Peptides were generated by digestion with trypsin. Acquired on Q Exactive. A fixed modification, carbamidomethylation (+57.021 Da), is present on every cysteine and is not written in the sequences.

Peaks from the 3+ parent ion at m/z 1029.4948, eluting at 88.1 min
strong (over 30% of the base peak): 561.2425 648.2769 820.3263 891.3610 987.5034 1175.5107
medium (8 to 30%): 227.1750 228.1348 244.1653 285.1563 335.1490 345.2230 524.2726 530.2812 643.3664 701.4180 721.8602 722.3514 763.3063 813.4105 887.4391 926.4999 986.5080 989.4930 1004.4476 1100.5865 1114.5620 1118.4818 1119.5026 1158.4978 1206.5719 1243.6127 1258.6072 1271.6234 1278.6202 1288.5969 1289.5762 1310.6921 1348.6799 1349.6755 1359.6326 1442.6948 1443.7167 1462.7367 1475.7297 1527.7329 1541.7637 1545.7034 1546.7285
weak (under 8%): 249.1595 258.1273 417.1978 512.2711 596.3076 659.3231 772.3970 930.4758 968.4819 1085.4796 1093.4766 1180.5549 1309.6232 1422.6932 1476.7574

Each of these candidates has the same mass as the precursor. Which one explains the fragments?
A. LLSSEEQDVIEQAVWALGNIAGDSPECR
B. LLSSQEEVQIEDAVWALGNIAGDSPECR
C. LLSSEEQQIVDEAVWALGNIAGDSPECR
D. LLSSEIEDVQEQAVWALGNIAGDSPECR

Choice D (LLSSEIEDVQEQAVWALGNIAGDSPECR). The b and y ion matches total 19 for A, 15 for B, 17 for C and 21 for D.

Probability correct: 99%
Ions assigned:
335.1490  y2 +CR
561.2425  y4 +PE
648.2769  y5 +S
763.3063  y6 +D
820.3263  y7 +G
891.3610  y8 +A
1004.4476  y9 +I
1118.4818  y10 +N
1175.5107  y11 +G
1288.5969  y12 +L
1359.6326  y13 +A
1545.7034  y14 +W
227.1750  b2 +LL
530.2812  b5 +SSE
643.3664  b6 +I
887.4391  b8 +ED
986.5080  b9 +V
1114.5620  b10 +Q
1243.6127  b11 +E
1442.6948  b13 +QA
1541.7637  b14 +V
512.2711  b5-H2O
228.1348  internal-VQ
285.1563  internal-LGN
417.1978  internal-LSSE